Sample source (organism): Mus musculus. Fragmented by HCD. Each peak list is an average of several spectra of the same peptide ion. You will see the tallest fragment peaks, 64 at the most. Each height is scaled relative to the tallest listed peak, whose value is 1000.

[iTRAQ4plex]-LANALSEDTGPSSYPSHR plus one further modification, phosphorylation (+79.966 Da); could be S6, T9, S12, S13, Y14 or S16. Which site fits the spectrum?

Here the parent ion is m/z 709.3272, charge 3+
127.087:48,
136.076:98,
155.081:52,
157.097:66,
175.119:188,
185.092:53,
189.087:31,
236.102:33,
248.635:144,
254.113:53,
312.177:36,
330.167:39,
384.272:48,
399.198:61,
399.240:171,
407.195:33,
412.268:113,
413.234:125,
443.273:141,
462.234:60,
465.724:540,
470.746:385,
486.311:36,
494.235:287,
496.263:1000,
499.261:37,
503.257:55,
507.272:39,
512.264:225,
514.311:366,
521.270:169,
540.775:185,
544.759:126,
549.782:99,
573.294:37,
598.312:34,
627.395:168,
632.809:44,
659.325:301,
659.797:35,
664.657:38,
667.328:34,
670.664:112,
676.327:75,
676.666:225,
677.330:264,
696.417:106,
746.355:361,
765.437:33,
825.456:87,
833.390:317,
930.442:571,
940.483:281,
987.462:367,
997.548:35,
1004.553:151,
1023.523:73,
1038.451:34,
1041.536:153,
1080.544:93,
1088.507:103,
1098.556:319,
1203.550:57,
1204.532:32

The position is S6, as in [iTRAQ4plex]-LANALS[Phospho]EDTGPSSYPSHR. The modification must be on S6, not on T9, to fit y_10²⁺ at 544.759, b_8 at 1038.451 and y_10 at 1088.507. S6 accounts for y_8²⁺ at 465.724, y_8 at 930.442 and y_9 at 987.462, which S12 cannot do. The site that agrees with y_8²⁺ at 465.724, y_8 at 930.442 and y_9 at 987.462 is S6 and not S13.

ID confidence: secure, 99%
Explained peaks:
175.119  y_1
312.177  y_2
496.263  y_4
248.635  y_4²⁺
659.325  y_5
330.167  y_5²⁺
746.355  y_6
833.390  y_7
930.442  y_8
465.724  y_8²⁺
987.462  y_9
494.235  y_9²⁺
1088.507  y_10
544.759  y_10²⁺
443.273  b_3
514.311  b_4
627.395  b_5
1038.451  b_8
696.417  b_6-H3PO4
825.456  b_7-H3PO4
940.483  b_8-H3PO4
1041.536  b_9-H3PO4
1098.556  b_10-H3PO4
486.311  a_4
676.666  parent-H3PO4³⁺
127.087  int GP-CO
155.081  int GP
157.097  int PS-CO
185.092  int PS
136.076  immonium Y